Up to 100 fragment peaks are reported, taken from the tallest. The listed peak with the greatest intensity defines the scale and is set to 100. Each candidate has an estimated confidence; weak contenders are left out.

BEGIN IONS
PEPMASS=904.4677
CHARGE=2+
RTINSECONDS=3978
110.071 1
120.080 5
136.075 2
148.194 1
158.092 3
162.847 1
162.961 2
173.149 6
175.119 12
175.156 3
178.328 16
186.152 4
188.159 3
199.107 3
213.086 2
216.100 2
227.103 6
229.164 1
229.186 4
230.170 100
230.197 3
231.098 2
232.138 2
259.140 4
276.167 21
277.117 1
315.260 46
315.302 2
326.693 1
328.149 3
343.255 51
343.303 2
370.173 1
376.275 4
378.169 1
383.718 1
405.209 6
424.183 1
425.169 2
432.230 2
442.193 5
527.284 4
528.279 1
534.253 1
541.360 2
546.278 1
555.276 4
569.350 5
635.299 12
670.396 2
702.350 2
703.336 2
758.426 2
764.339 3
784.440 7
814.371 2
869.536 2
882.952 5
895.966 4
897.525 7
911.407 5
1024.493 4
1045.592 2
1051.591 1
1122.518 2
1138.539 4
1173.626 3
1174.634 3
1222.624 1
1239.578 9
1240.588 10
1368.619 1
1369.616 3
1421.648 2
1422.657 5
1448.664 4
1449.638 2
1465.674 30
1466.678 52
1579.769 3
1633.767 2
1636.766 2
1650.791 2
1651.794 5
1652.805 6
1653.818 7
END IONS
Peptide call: [TMT6plex]-LPETNLFETEETR
Certainty: 0.99
Mods: a TMT 6/10/11-plex tag on the N-terminus
Elemental formula: C76[13C]4H127N18[15N]O28
Precursor mass error: +0.3 ppm
Share of listed intensity explained: 76%
Bond coverage: 12 of 12
Protein's organism: Homo sapiens
Observed mass: 1806.921 Da
Order taken from the database: none
Peak identities:
mz,ion
120.080,immonium F
158.092,y1-NH3
175.119,y1
199.107,internal-PE-CO
213.086,internal-ET-H2O
216.100,internal-TN
227.103,internal-PE
230.170,whole tag
231.098,internal-ET
259.140,y2-NH3
276.167,y2
277.117,internal-FE
315.260,a1
328.149,internal-PET
343.255,b1
405.209,y3
442.193,internal-PETN
534.253,y4
541.360,a3
555.276,internal-PETNL
569.350,b3
635.299,y5
670.396,b4
702.350,internal-PETNLF
764.339,y6
784.440,b5
897.525,b6
911.407,y7
1024.493,y8
1138.539,y9
1173.626,b8
1174.634,b8 M+1
1239.578,y10
1240.588,y10 M+1
1368.619,y11
1448.664,y12-NH3
1465.674,y12
1466.678,y12 M+1

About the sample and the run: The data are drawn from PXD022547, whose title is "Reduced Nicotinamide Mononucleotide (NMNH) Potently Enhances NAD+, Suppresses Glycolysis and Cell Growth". Taxonomy: Homo sapiens. Proteolysis: trypsin. Fragmentation by HCD; spectra measured on Orbitrap Fusion Lumos.